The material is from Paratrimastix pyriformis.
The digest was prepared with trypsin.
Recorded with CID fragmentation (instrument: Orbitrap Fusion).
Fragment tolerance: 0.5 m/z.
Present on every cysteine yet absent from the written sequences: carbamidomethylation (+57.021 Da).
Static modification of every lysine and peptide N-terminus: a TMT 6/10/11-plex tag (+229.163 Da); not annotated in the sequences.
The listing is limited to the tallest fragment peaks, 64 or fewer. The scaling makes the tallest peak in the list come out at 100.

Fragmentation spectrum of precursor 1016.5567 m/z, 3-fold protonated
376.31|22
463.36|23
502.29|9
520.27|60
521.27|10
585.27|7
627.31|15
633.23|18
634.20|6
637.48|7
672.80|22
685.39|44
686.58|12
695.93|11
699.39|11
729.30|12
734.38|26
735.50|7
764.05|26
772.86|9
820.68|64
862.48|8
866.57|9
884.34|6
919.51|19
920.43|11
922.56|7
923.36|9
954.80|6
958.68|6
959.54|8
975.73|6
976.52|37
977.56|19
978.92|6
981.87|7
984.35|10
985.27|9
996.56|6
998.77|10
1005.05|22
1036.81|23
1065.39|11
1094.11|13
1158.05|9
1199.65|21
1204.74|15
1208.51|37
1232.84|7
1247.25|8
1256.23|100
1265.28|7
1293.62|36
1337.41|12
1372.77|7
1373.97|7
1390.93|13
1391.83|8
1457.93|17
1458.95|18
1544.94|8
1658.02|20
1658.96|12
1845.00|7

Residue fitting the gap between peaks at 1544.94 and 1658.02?
A residue mass of 113.08, that of leucine or isoleucine (L/I), matches the observed gap of 113.08.

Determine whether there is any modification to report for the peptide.
No.

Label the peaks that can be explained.
y1 = 376.31 | y2 = 463.36 | y3-H2O = 502.29 | y3 = 520.27 | y3+i = 521.27 | y4 = 633.23 | y4+i = 634.20 | b9²⁺ = 637.48 | b4 = 685.39 | b4+i = 686.58 | y11²⁺ = 695.93 | y5 = 734.38 | y5+i = 735.50 | b12-H2O²⁺ = 764.05 | b12²⁺ = 772.86 | b13-H2O²⁺ = 820.68 | y6 = 862.48 | b6-NH3 = 866.57 | y7 = 919.51 | y7+i = 920.43 | b14²⁺ = 922.56 | y8-H2O = 958.68 | y8 = 976.52 | y8+i = 977.56 | b7 = 984.35 | b16²⁺ = 1036.81 | b17²⁺ = 1065.39 | b19²⁺ = 1158.05 | y10 = 1204.74 | b20²⁺ = 1208.51 | y21²⁺ = 1232.84 | b22²⁺ = 1293.62 | y11-H2O = 1372.77 | y11 = 1390.93 | y11+i = 1391.83 | b11 = 1457.93 | b11+i = 1458.95 | b12 = 1544.94 | b13 = 1658.02 | b13+i = 1658.96

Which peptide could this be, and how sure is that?
LQLTPTTECALSIWDIGGQTIGSK
P(correct): 99%
Other candidates: none in contention

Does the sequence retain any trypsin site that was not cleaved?
The peptide contains none.